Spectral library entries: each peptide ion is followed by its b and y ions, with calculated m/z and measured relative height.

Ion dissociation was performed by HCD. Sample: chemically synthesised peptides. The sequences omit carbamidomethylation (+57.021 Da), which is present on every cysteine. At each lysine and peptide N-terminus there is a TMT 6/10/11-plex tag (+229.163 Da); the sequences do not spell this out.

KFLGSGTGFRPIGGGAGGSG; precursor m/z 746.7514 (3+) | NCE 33
163.071 / 75 y2; 220.093 / 15 y3; 277.114 / 10 y4; 294.218 / 40 b1^2;
348.151 / 5 y5; 367.752 / 75 b2^2; 405.173 / 10 y6; 424.294 / 100 b3^2;
452.805 / 35 b4^2; 462.194 / 5 y7; 496.321 / 30 b5^2; 519.216 / 15 y8;
524.831 / 25 b6^2; 575.355 / 30 b7^2; 587.428 / 15 b1; 603.866 / 35 b8^2;
677.400 / 20 b9^2; 729.353 / 35 y10; 755.451 / 55 b10^2; 860.519 / 15 b12^2;
885.454 / 10 y11; 889.030 / 10 b13^2; 917.541 / 15 b14^2; 946.051 / 20 b15^2;
981.570 / 45 b16^2; 1010.081 / 40 b17^2; 1038.591 / 70 b18^2; 1089.544 / 20 y13;
1190.591 / 10 y14; 1247.613 / 20 y15; 1334.645 / 10 y16; 1391.666 / 40 y17;
1504.750 / 10 y18; 1651.819 / 5 y19

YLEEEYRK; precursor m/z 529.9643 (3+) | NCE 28
348.224 / 100 y3^2; 376.276 / 11 y1; 393.234 / 4 b1; 412.745 / 23 y4^2;
477.266 / 28 y5^2; 506.318 / 6 b2; 541.788 / 2 y6^2; 598.330 / 6 y7^2;
606.809 / 3 b7^2; 635.360 / 17 b3; 764.403 / 14 b4; 893.445 / 26 b5

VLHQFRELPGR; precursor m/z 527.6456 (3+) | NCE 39
165.100 / 2 y3^2; 175.119 / 100 y1; 232.140 / 11 y2; 290.194 / 24 b3^2;
329.193 / 58 y3; 329.239 / 46 b1; 354.224 / 52 b4^2; 364.214 / 4 y6^2;
427.758 / 6 b5^2; 437.748 / 10 y7^2; 442.277 / 30 y4; 442.323 / 76 b2;
501.778 / 13 y8^2; 505.809 / 26 b6^2; 570.330 / 55 b7^2; 571.320 / 40 y5;
579.382 / 54 b3; 626.849 / 58 y10^2; 675.398 / 9 b9^2; 703.909 / 39 b10^2;
707.440 / 9 b4

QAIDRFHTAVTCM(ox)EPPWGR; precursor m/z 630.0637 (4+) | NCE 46
120.081 / 16 imm. F; 175.119 / 34 y1; 232.140 / 15 y2; 258.140 / 13 y4^2;
306.666 / 15 y5^2; 358.229 / 21 b1; 366.540 / 12 b7^3; 400.223 / 19 b8^3;
407.243 / 17 b5^2; 418.220 / 19 y3; 423.902 / 7 b9^3; 429.266 / 16 b2;
480.777 / 10 b6^2; 515.273 / 69 y4; 542.350 / 6 b3; 549.306 / 40 b7^2;
599.830 / 28 b8^2; 612.325 / 100 y5; 635.349 / 56 b9^2; 657.377 / 17 b4;
684.883 / 19 b10^2; 735.407 / 8 b11^2; 741.368 / 4 y6; 813.478 / 4 b5